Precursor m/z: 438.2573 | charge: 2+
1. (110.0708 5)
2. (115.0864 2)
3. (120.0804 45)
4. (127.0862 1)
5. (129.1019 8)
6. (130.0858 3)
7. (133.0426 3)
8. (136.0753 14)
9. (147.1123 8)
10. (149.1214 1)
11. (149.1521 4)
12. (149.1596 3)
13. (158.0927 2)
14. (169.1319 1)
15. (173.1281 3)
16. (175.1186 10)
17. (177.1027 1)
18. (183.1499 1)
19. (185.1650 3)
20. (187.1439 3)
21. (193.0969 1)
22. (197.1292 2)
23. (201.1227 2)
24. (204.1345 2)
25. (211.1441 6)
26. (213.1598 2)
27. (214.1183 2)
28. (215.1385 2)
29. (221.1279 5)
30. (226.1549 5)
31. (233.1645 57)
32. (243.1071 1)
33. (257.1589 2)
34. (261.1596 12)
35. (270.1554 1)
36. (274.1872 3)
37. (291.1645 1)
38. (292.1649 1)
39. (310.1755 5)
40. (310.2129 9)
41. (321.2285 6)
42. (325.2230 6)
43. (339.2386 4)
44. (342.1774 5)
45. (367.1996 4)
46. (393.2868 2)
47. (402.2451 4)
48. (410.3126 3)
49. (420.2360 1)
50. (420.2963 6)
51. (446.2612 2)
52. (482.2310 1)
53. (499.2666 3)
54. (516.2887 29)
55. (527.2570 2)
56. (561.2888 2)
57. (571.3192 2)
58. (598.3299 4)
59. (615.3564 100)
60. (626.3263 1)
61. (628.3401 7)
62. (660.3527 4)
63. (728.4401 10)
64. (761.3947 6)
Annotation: 175.12 = y1 +R; 274.19 = y2 +V; 402.25 = y3 +Q; 516.29 = y4 +N; 615.36 = y5 +V; 728.44 = y6 +I; 261.16 = b2 +FI; 158.09 = y1-NH3; 257.16 = y2-NH3; 499.27 = y4-NH3; 598.33 = y5-NH3; 233.16 = a2; 185.17 = internal-IV-CO; 213.16 = internal-IV; 214.12 = internal-VN; 243.11 = internal-NQ; 342.18 = internal-VNQ; 120.08 = immonium F
Best candidate: FIVNQVR - 0.99
Mods: none; Calculated monoisotopic mass: 874.5025 Da; Cleavages seen: 6 of 6; Protein match: Rho GTPase-activating protein 18 (ARHGAP18, Q8N392); Position in protein: 528-534; Protein's organism: Homo sapiens; Order not shown by the fragments: none

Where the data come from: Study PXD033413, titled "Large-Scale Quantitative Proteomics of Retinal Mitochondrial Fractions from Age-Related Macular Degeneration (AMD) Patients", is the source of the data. The biological source of the sample is Homo sapiens. Sample details: material: retinal pigment epithelium, organelle-enriched fraction; clinical group: early AMD (Minnesota Grading System stage 2). Protease used: trypsin. The instrument in this experiment was Orbitrap Fusion Lumos.